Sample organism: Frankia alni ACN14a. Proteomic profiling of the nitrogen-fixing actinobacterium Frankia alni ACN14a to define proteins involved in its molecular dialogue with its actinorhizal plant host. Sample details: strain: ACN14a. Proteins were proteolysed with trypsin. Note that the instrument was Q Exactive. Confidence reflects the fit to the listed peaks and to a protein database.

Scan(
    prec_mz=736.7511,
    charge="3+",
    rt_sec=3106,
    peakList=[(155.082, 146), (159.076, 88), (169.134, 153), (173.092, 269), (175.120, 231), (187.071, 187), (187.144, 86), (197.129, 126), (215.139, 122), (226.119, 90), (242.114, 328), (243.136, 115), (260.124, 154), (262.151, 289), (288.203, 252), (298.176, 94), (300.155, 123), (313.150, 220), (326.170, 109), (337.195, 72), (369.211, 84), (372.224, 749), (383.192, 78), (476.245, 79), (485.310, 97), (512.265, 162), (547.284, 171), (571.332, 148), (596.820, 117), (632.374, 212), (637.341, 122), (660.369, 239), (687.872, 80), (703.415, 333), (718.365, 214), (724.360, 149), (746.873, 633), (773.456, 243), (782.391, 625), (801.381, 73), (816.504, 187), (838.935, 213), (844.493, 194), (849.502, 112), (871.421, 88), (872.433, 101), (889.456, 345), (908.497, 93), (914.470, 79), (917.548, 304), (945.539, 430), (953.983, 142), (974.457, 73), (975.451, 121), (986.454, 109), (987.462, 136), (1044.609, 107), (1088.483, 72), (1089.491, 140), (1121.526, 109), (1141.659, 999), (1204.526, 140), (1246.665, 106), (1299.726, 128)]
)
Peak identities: {"internal-PGA": 226.119, "b_3": 337.195, "y_4": 372.224, "y_5": 485.310, "b_11²⁺": 596.820, "y_6": 632.374, "b_6": 637.341, "b_13-H2O²⁺": 687.872, "y_7": 703.415, "y_8": 816.504, "b_8": 849.502, "y_9": 917.548, "b_9-NH3": 945.539, "y_12": 1246.665}
Putative peptide: KAHGDKVILDDVTLAFLPGAK
ID confidence: 99%
Molecular formula: C101H166N26O29 | Calculated monoisotopic mass: 2207.2314 Da | Error: +0.0 ppm | Matched intensity: 24% | Backbone bonds with an ion: 11 of 20 | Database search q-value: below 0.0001 | Protein: Energy-dependent translational throttle protein EttA (ettA, Q0RPN7) | Protein positions: 13-33 | Measured neutral mass: 2207.231 Da
Probably co-isolated: TASAPVTAILAVDSR [z=2] - b_2 173.092, y_1 175.120, b_3 260.124, y_2 262.151, y_4 476.245, y_5 547.284, y_6 660.369, y_7 773.456, y_8 844.493, y_10 1044.609, y_11 1141.659, y_13 1299.726